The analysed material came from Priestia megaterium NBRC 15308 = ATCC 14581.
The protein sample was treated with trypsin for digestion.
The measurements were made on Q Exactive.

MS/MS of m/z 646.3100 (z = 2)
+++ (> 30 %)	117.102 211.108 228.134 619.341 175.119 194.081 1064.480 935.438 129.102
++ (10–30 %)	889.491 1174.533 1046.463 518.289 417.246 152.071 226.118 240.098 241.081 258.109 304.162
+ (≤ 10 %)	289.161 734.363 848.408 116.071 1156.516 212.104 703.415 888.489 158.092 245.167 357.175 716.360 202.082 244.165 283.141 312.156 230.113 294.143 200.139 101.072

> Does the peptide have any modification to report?
No modification to report.

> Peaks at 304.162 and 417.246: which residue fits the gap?
Gap: 113.084 | Match: leucine or isoleucine (L/I) | Residue mass: 113.084

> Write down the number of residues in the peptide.
Its length is 11 residues.

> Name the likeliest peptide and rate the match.
VQESNDTTLER
How sure: 99%
Runners-up: none found

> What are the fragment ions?
101.07: imm(Q); 158.09: y1-NH3; 175.12: y1; 200.14: a2; 202.08: internal-SN; 211.11: b2-NH3; 228.13: b2; 230.11: internal-QE-CO; 240.10: internal-QE-H2O; 258.11: internal-QE; 304.16: y2; 357.18: b3; 417.25: y3; 518.29: y4; 619.34: y5; 716.36: y6-H2O; 734.36: y6; 848.41: y7; 935.44: y8; 1046.46: y9-H2O; 1064.48: y9; 1174.53: y10-H2O

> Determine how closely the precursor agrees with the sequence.
Calc. m/z 646.3099, error +0.2 ppm.

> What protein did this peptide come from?
Leucine--tRNA ligase (leuS, A0A0B6AX58), residues 645 to 655.